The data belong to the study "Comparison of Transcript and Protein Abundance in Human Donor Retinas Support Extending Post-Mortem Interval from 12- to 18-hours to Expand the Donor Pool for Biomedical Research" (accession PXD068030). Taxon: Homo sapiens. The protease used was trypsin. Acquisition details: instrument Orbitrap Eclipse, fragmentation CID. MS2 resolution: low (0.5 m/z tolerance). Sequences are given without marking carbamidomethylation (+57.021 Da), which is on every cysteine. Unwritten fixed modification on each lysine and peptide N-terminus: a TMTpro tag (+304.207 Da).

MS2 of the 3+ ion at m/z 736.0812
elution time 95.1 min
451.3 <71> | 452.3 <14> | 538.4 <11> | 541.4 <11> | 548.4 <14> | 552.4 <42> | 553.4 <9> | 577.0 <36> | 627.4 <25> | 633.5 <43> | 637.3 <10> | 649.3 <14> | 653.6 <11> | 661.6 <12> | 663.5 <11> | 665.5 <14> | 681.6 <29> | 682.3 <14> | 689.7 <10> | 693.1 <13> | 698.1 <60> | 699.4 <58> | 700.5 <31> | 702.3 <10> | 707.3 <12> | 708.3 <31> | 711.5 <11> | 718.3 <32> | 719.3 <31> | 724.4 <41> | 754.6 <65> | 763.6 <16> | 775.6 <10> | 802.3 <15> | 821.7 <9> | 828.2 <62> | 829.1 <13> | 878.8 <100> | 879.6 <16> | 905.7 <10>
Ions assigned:
451.3: y1
552.4: y2
699.4: y3
724.4: b3
541.4: b6^2
577.0: b7^2
633.5: b8^2
698.1: b9^2
754.6: b10^2
828.2: b11^2
878.8: b12^2
452.3: y1 13C
553.4: y2 13C
700.5: y3 13C
Proposed sequence: QQYEDLALEIFTK
Confidence in the match: good, 90%
Modifications: only the fixed ones
Error: +1.8 ppm
Matched intensity: 61%
Bonds covered: 8 of 12
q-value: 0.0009
Source protein: WD repeat-containing protein 35 (WDR35, Q9P2L0)
Protein positions: 1103-1115
Taxon: Homo sapiens
Order taken from the database: Q1-Y3, E4-L6